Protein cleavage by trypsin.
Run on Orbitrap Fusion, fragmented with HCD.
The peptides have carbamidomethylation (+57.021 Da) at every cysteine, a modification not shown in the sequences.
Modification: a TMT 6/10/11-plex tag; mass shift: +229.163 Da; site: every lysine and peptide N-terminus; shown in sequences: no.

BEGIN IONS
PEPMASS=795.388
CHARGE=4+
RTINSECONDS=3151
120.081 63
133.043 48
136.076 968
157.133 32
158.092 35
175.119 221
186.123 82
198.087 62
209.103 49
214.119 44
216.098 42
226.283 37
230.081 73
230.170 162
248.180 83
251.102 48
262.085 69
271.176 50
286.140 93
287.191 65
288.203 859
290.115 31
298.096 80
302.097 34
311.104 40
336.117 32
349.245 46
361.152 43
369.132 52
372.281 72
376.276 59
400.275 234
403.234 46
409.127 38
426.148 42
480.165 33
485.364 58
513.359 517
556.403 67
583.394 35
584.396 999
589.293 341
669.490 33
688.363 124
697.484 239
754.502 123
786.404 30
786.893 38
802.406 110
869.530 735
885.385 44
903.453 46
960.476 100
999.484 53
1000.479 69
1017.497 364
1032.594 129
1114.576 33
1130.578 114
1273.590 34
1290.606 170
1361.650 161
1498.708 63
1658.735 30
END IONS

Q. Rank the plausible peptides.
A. GLLALGDYM[Oxidation]NVQCHACIGGTNVGEDIR (secure)

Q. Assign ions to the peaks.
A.
| m/z | ion |
|---|---|
| 584.396 | b4 |
| 136.076 | immonium Y |
| 288.203 | y2 |
| 869.530 | b7 |
| 513.359 | b3 |
| 1017.497 | y10 |
| 589.293 | y5 |
| 697.484 | b5 |
| 400.275 | b2 |
| 175.119 | y1 |
| 1290.606 | y12 |
| 230.170 | whole tag |
| 1361.650 | y13 |
| 1032.594 | b8 |
| 688.363 | y6 |
| 754.502 | b6 |
| 1130.578 | y11 |
| 802.406 | y7 |
| 960.476 | y9 |
| 286.140 | int. LGD |
| 186.123 | int. NV-CO |
| 298.096 | int. CH |
| 372.281 | a2 |
| 262.085 | int. M[Oxidation]N |
| 556.403 | a4 |
| 287.191 | b1 |
| 1498.708 | y14 |
| 198.087 | int. TN-H2O |
| 485.364 | a3 |
| 999.484 | y10-H2O |
| 369.132 | int. CHA |
| 271.176 | y2-NH3 |
| 209.103 | int. HA |
| 133.043 | immonium C(cam) |
| 903.453 | y8 |
| 403.234 | y3 |
| 214.119 | int. NV |
| 885.385 | y16-NH3++ |
| 361.152 | int. M[Oxidation]NV |
| 216.098 | int. TN |
| 311.104 | int. YM[Oxidation] |
| 158.092 | y1-NH3 |
| 302.097 | int. GED |
| 1273.590 | y12-NH3 |
| 669.490 | a5 |
| 336.117 | int. GDY |
| 1658.735 | y15 |

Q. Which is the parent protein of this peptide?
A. Eukaryotic initiation factor 4A-III (EIF4A3, P38919), residues 125 to 151.

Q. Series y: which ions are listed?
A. y1, y2, y3, y5, y6, y7, y8, y9, y10, y11, y12, y13, y14 and y15.

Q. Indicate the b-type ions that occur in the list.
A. b1, b2, b3, b4, b5, b6, b7 and b8.